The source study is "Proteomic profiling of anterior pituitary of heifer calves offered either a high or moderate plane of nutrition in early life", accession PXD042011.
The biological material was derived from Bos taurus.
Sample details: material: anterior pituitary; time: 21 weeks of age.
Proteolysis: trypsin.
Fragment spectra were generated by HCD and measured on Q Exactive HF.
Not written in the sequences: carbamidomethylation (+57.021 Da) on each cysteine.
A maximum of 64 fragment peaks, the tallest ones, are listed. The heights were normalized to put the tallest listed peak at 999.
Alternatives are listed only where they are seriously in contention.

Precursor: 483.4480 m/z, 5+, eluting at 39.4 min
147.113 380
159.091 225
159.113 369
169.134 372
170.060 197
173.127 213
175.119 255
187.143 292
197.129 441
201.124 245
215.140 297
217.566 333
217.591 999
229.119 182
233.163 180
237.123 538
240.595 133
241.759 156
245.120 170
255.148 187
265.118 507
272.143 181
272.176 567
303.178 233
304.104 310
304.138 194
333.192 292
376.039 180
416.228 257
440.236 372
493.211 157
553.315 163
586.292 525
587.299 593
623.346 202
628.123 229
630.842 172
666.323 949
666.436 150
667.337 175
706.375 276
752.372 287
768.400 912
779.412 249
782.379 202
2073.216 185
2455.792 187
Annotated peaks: 173.127 a2; 175.119 y1; 201.124 b2; 303.178 y2; 440.236 y3; 553.315 y4
Candidate: SIRPFKVETSDEEINDLHQR (confidence 90%)
Mods: none | Theoretical neutral mass: 2412.2034 Da | Precursor error: +0.1 ppm | Intensity explained: 10% | Bond coverage: 5 of 19 | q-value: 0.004 | Protein match: Epoxide hydrolase 1 (EPHX1, A0A3Q1M9R4) | Location: 106-125 | Taxon: Bos taurus | Neutral mass: 2412.204 Da | Order not shown by the fragments: S1-I2, R3-D16